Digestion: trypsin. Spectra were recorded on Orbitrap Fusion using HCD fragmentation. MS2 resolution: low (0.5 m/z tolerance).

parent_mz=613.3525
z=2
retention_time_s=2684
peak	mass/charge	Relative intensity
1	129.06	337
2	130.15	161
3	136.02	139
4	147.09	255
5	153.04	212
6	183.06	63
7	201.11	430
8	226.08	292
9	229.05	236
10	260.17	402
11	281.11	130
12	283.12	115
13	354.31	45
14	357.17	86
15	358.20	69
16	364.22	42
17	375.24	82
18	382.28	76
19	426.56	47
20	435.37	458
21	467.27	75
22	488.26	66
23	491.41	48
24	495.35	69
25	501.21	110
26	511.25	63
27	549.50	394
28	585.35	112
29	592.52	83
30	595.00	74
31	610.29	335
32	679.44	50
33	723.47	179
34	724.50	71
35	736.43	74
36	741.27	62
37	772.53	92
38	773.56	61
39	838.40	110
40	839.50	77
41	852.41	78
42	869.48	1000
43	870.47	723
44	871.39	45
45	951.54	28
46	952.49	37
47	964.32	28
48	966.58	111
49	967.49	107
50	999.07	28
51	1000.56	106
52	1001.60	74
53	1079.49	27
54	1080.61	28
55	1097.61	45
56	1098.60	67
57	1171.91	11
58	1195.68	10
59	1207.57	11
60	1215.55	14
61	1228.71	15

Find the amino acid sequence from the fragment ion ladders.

Neutral precursor mass: 1224.690 Da, from m/z 613.3525 at charge 2+.

y series, C-terminal residue first, counted from water plus a proton (19.018):
y1 147.09: +128.07 = K/Q
y2 260.17: +113.08 = L/I
y3 375.24: +115.07 = D
y4 488.26: +113.02 = L/I
y ion 772.53: +284.27 = a gap, perhaps F + H, or H + M(+15.99), or K/Q + R
y ion 869.48: +96.95 = P
y ion 1000.56: +131.08 = M
y ion 1097.61: +97.05 = P
From: last y ion; to: whole peptide (MH+); difference: 128.09 = a gap, perhaps K/Q, or A + G

b ladder (N-terminus first), start = proton (1.007):
b ion 129.06: +128.05 = a gap, perhaps K/Q, or A + G
b ion 226.08: +97.02 = P
b ion 357.17: +131.09 = M
b ion 511.25: +154.08 = a gap, perhaps G + P
b ion 966.58: +455.33 = a gap, not read here
b ion 1079.49: +112.91 = L/I
From the last b ion up to MH+ less water: 128.20 = K/Q

Across the two ladders, b 511.25 to the complement of y 772.53: 57.08 = G
Across the two ladders, b 511.25 to the complement of y 488.26: 227.19 = a gap, perhaps A + R, or K/Q + V, or L/I + N

These steps get as far as {128.05}PMPG{227.19}LDL(K/Q), leaving the gaps open. Read L as L or I.

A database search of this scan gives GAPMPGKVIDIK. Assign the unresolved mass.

128.05 Da is GA, whose residues add up to 128.059.
227.19 Da is KV, whose residues add up to 227.163.
The peptide's calculated mass is 1224.690 Da.

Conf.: 0.99
Explained peaks: b2 = 129.06; y1 = 147.09; b3 = 226.08; y2 = 260.17; b4 = 357.17; y3 = 375.24; y8(2+) = 435.37; y4 = 488.26; y9(2+) = 501.21; b6 = 511.25; y10(2+) = 549.50; y7 = 772.53; y8-NH3 = 852.41; y8 = 869.48; b10 = 966.58; y9 = 1000.56; y9 13C = 1001.60; b11 = 1079.49; y10-NH3 = 1080.61; y10 = 1097.61